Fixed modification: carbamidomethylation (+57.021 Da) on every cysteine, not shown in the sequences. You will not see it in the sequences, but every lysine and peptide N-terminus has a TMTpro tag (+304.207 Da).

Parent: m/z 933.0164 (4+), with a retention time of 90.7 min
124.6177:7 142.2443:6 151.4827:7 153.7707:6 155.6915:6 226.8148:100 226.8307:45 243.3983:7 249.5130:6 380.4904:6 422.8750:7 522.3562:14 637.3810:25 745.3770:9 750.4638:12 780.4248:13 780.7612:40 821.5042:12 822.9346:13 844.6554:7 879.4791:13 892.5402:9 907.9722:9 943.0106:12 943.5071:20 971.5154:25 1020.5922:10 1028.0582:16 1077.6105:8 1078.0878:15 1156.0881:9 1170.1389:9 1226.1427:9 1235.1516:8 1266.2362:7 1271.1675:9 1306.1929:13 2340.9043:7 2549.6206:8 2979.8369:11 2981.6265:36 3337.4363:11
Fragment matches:
y2	522.3562
y3	637.3810
y4	750.4638
y5	821.5042
y6	892.5402
b16 2+	943.0106
b16 2+ M+1	943.5071
b17 2+	971.5154
y7	1020.5922
b18 2+	1028.0582
b21 2+	1170.1389
b22-NH3 2+	1226.1427
y23-H2O 2+	1235.1516
Putative peptide: RTATPLSPNSANELGAGIVNAEAAVQAAIDAK
Estimated probability: 0.90
Close rivals: none
Modified residues: only the fixed ones
Elemental formula: C148[13C]14H272N42[15N]4O53
Theoretical neutral mass: 3728.0354 Da
Matched intensity: 29%
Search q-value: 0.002
Measured neutral mass: 3728.036 Da
Residues the ladder does not order: R1-A16, V19-A21, E22-V25, A31-K32

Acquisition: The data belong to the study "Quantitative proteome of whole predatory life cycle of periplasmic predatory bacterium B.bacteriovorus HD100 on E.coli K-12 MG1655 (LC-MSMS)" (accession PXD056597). Taxon: Bdellovibrio bacteriovorus HD100. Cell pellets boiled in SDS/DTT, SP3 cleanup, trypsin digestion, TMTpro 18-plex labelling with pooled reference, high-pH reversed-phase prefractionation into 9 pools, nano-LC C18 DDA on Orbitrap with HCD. Recorded for this sample: strain: HD100 and K-12 MG1655; material: cell pellet; genotype: wild type; medium: Ca/HEPES buffer. Enzyme: trypsin. These spectra were measured on Orbitrap Fusion Lumos.